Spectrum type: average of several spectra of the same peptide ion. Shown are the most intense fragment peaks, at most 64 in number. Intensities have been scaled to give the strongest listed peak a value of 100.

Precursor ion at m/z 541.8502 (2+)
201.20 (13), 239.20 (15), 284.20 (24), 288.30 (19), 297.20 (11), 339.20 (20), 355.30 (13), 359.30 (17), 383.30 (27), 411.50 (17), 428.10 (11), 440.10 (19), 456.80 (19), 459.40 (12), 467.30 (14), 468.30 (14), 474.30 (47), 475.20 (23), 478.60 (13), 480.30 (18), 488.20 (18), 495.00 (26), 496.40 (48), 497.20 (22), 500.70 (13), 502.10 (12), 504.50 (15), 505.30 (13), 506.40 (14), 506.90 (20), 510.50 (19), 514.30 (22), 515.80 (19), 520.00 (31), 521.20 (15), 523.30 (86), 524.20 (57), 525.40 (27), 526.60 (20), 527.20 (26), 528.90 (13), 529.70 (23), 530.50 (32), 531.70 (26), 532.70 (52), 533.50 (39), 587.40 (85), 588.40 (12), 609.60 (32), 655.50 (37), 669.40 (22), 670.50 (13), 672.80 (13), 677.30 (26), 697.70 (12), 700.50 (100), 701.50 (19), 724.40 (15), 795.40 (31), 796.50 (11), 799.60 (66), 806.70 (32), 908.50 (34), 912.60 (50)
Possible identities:
  AVIVIIDALR, probability 99%
Organism: Schizosaccharomyces pombe | Order not shown by the fragments: none
Interpreted peaks:
284.20: b3
288.30: y2
355.30: a4
359.30: y3
383.30: b4
456.80: y8++
474.30: y4
496.40: b5
497.20: b5 M+1
506.40: y9++
532.70: precursor-H2O++
587.40: y5
588.40: y5 M+1
609.60: b6
700.50: y6
701.50: y6 M+1
724.40: b7
795.40: b8
796.50: b8 M+1
799.60: y7
908.50: b9
912.60: y8

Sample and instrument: Material from Schizosaccharomyces pombe was analysed. The fragments were produced by CID. Fragment tolerance: 0.5 m/z.